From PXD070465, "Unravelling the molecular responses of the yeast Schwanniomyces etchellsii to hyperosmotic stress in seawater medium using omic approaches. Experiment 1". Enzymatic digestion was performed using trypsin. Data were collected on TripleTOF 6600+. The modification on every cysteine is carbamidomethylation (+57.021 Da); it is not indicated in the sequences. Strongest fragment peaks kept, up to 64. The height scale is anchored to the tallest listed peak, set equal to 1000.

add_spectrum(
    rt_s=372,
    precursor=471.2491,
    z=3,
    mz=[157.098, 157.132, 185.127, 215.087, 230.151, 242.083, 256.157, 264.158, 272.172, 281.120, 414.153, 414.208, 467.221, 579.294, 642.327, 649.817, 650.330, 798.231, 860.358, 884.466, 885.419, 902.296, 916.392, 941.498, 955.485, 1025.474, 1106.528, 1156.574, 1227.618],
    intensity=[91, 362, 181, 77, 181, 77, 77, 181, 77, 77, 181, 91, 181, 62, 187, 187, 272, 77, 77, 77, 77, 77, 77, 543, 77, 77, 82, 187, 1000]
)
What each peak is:
- 264.158: y(4)^2+
- 642.327: y(5)
- 884.466: y(7)
- 955.485: y(8)
- 1156.574: y(10)
- 1227.618: y(11)
- 649.817: y(12)^2+
- 185.127: b(2)
- 885.419: b(9)
- 1025.474: y(9)-NH3
- 157.132: a(2)
Proposed peptide: LAANSALEDSKHR, probability 99%
Mods: none | Formula: C58H98N20O21 | Theoretical neutral mass: 1410.7215 Da | Precursor error: +2.8 ppm | Cleavages seen: 7 of 12 | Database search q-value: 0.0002 | Neutral mass: 1410.725 Da | Order not fixed by the main ion series: N4-S5, L7-E8, S10-R13